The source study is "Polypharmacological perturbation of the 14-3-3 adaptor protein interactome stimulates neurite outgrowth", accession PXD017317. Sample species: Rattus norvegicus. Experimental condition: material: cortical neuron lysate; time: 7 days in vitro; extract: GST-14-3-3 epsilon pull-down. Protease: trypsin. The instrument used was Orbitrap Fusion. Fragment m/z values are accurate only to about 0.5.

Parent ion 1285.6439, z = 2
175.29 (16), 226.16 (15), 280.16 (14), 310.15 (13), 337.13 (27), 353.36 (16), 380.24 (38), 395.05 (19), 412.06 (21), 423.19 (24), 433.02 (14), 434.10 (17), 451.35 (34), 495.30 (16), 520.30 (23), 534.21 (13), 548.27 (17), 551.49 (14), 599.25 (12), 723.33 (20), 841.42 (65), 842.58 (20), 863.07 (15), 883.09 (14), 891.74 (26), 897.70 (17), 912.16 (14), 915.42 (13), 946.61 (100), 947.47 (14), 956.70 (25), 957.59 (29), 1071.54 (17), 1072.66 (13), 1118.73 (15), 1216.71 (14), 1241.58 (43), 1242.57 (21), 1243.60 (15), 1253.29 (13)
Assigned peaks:
- 175.29: y1+
- 395.05: y3+
- 841.42: y7+
- 956.70: y8+
- 1071.54: y9+
- 1241.58: y11+
- 946.61: y18++
- 842.58: y7+ 13C
- 1072.66: y9+ 13C
- 1242.57: y11+ 13C
Best hit: DLPGPQAPPASGLQGLDDIGYIGYR 0.90
Modified residues: none
Mass error: -3.1 ppm
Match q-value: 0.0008
Protein: Rho GTPase activating protein 23 (Arhgap23, F1M2D4)
Organism: Rattus norvegicus
Order not shown by the fragments: D1-A7, P8-Q14, G15-L16, I19-I22, G23-Y24